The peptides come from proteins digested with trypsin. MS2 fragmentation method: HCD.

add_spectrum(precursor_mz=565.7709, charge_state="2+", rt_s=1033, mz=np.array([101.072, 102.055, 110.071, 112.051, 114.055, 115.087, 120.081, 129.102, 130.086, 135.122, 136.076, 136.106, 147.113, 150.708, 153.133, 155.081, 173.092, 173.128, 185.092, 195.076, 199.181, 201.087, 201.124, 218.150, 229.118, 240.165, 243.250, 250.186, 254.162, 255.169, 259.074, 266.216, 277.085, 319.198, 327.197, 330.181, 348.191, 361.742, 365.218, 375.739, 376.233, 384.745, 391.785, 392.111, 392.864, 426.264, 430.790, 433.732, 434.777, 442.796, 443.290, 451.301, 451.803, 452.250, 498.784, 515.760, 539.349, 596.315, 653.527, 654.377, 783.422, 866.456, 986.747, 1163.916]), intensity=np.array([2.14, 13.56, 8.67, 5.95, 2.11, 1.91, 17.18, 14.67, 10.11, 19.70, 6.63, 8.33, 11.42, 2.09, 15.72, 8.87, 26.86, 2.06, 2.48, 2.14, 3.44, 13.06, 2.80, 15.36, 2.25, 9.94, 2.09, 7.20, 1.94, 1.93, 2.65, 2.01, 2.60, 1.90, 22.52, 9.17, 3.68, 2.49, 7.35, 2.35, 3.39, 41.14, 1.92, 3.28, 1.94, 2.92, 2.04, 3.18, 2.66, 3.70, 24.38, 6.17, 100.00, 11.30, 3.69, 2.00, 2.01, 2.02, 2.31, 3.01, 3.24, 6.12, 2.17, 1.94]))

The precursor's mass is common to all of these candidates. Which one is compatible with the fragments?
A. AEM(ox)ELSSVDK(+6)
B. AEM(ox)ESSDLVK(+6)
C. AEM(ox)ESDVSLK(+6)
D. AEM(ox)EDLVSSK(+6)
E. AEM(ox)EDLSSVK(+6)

D
Matched ions (b and y): 4 for A, 4 for B, 5 for C, 8 for D and 6 for E.

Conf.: 99%
Fragment assignments:
153.133: y1 +K(+6)
240.165: y2 +S
327.197: y3 +S
426.264: y4 +V
539.349: y5 +L
654.377: y6 +D
783.422: y7 +E
201.087: b2 +AE
135.122: y1-18
136.106: y1-17
866.456: y8-64
173.092: a2
392.111: internal M(ox)ED
102.055: E immonium